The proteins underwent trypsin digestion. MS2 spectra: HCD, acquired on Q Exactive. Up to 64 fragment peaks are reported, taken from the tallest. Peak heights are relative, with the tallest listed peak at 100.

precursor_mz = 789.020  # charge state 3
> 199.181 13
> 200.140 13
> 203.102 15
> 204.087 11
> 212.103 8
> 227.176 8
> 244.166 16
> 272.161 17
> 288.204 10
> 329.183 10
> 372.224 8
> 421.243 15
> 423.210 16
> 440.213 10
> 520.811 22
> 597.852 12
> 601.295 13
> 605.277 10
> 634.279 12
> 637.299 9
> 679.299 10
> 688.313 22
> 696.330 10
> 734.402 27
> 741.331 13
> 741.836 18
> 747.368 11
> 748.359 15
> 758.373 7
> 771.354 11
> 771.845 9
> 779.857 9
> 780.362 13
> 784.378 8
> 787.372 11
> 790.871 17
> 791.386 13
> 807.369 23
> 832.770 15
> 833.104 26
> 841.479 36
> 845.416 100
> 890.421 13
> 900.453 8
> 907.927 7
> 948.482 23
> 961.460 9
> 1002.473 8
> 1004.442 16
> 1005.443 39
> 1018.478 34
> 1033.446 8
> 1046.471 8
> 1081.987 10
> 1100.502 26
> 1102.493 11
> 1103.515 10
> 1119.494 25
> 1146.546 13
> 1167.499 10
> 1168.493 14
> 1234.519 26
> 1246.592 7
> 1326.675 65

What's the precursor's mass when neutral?
The m/z less the proton mass (1.00728), all multiplied by 3, is 2364.038 Da.

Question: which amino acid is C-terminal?
Residue: lysine (K).

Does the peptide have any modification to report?
Yes. Modification entry: carbamidomethylation on C3 and carbamidomethylation on C13.

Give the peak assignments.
{"244.166": "y2 +PK", "372.224": "y3 +Q", "601.295": "y5 +ND", "748.359": "y6 +F", "845.416": "y7 +P", "423.210": "y7 2+", "1005.443": "y8 +C(cam)", "1119.494": "y9 +N", "1234.519": "y10 +D", "779.857": "y13 2+ +PNL", "1081.987": "y18 2+", "203.102": "b2 +TT", "679.299": "b6", "807.369": "b7 +Q", "1018.478": "b9 +PN", "1246.592": "b11 +LD", "440.213": "int. PNLD", "780.362": "y13 2+ isotope"}

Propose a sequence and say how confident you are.
TTC(cam)TKSQPNLDNC(cam)PFNDQPK, 99%

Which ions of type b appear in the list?
b2, b6, b7, b9 and b11.

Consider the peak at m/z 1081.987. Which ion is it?
Identity of m/z 1081.987: y18 2+ - the last 18 residues (CTKSQPNLDNCPFNDQPK), charge 2+.